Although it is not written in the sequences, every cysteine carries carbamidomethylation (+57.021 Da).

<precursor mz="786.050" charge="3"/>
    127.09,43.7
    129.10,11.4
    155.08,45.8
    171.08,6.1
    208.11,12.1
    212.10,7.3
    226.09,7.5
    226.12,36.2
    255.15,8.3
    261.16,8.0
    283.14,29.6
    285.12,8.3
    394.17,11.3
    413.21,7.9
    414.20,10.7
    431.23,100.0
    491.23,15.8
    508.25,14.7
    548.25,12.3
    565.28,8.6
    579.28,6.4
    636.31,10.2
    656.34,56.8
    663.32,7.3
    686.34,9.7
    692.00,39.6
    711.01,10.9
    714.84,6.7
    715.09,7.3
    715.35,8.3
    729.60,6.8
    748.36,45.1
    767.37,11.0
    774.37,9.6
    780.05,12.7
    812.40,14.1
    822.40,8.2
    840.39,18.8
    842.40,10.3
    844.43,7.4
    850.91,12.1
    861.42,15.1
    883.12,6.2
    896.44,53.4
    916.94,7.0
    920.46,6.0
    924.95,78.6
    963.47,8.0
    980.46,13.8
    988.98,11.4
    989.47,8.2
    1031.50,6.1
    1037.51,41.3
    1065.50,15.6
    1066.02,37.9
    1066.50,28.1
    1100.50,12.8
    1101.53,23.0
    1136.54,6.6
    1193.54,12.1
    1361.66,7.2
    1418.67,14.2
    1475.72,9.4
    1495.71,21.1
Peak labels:
y2+: 261.16
y4+: 431.23
y7+: 656.34
y9+: 842.40
y12+: 1100.50
y14++: 663.32
y16+: 1495.71
y16++: 748.36
y18++: 812.40
y20++: 896.44
y21++: 924.95
y22++: 988.98
y23++: 1037.51
y24++: 1066.02
y24+++: 711.01
y25++: 1101.53
b2+: 155.08
b3+: 226.12
b4+: 283.14
b6+: 508.25
b7+: 565.28
b11+: 861.42
b13+: 1031.50
b20++: 850.91
b23++: 963.47
y1-H2O+: 129.10
y4-H2O+: 413.21
y4-NH3+: 414.20
y8-H2O+: 767.37
y22-NH3++: 980.46
b3-H2O+: 208.11
b6-NH3+: 491.23
b7-NH3+: 548.25
b9-H2O+: 715.35
a2+: 127.09
a4+: 255.15
parent-H2O+++: 780.05
internal P(ox)G: 171.08
internal P(ox)GN: 285.12
Interpretation: GPAGPQGPAGAP(ox)GPKGNSGEPGAP(ox)GNK
Posterior probability: 70%
Not ruled out: none of these (30%)

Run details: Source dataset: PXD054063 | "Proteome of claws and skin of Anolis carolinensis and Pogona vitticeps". Species in the dataset: Anolis carolinensis and Pogona vitticeps. The study tests whether genes linked to claws (hair keratin homologs and epidermal differentiation complex genes EDYM1 and EDCCs) are expressed as proteins in lizard claws. Claws or claw-bearing toes and skin of the green anole and bearded dragon were compared by shotgun proteomics. The sample: material: back skin. Proteolytic enzyme: trypsin. Instrument and fragmentation method: Orbitrap Exploris 480, HCD.